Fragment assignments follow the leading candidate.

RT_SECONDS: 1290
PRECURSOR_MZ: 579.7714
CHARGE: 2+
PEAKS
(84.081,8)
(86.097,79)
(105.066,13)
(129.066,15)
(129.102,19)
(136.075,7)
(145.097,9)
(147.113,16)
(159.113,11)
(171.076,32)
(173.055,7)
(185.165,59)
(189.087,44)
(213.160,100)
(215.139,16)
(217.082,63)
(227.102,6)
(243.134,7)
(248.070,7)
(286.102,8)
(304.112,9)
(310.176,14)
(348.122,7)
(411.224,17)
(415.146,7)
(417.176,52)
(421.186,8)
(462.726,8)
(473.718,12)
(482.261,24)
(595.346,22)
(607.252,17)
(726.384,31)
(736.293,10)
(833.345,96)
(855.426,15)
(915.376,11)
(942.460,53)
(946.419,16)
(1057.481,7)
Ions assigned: 147.11 = y1 +K, 310.18 = y2 +Y, 411.22 = y3 +T, 482.26 = y4 +A, 595.35 = y5 +I, 726.38 = y6 +M, 855.43 = y7 +E, 942.46 = y8 +S, 1057.48 = y9 +D, 217.08 = b2 +TD, 304.11 = b3 +S, 129.10 = y1-H2O, 462.73 = y8-H2O²⁺, 286.10 = b3-H2O, 415.15 = b4-H2O, 189.09 = a2, 348.12 = int SEM, 84.08 = imm K-NH3, 86.10 = imm L/I, 136.08 = imm Y
Proposed sequence: TDSEMIATYK
Probability correct: 99%
Competing matches: none
PTMs: none | Chemical formula: C49H79N11O19S | Mass error: +0.7 ppm | Backbone bonds with an ion: 9 of 9 | Precursor neutral mass: 1157.528 Da | Residues whose order the peaks leave open: none
Likely also present: VIIPEADC(cam)NK (2+, m/z 579.79): 213.16 = b2, 421.19 = y3, 607.25 = y5, 736.29 = y6, 833.35 = y7

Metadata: The sample derives from Nezara viridula. Recorded for this sample: material: salivary glands; sex and stage: mature female; extract: soluble protein extract, trypsin digest. Protein digestion was performed with trypsin. For these measurements the instrument was Q Exactive Plus.